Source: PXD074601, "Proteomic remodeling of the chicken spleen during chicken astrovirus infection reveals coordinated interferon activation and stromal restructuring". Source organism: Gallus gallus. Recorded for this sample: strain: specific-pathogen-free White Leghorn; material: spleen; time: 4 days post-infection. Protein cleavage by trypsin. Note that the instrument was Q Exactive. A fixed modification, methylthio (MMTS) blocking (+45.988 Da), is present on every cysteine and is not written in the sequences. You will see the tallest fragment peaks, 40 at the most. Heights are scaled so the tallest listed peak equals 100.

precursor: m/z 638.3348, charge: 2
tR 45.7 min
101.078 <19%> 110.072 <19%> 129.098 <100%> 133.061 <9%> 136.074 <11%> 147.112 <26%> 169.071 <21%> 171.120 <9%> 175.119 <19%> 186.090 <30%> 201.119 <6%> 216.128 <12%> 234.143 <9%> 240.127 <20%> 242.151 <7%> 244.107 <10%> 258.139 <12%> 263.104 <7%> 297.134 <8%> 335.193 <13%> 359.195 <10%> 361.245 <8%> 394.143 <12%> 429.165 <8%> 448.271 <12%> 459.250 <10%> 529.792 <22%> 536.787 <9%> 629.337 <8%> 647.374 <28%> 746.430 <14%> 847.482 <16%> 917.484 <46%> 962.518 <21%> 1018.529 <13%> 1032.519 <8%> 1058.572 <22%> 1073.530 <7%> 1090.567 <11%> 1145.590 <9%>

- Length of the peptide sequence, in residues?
  A total of 12 residues.

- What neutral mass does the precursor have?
  (m/z − 1.00728) × 2 = 1274.655 Da.

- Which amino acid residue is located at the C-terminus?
  Lysine (K)

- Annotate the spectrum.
  y1+ at 147.112, b2+ at 186.090, y2+ at 234.143, y3+ at 335.193, b4+ at 429.165, y4+ at 448.271, y10-H2O++ at 536.787, precursor-H2O++ at 629.337, y6+ at 647.374, y7+ at 746.430, y8+ at 847.482, y9+ at 962.518, y10-NH3+ at 1073.530, y10+ at 1090.567

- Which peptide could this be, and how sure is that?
  GQQDTVAQLTSK
How sure: high, 90%
Other candidates: none

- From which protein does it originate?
  Kinectin (KTN1, Q90631), residues 902 to 913.

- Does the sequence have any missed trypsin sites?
  None present.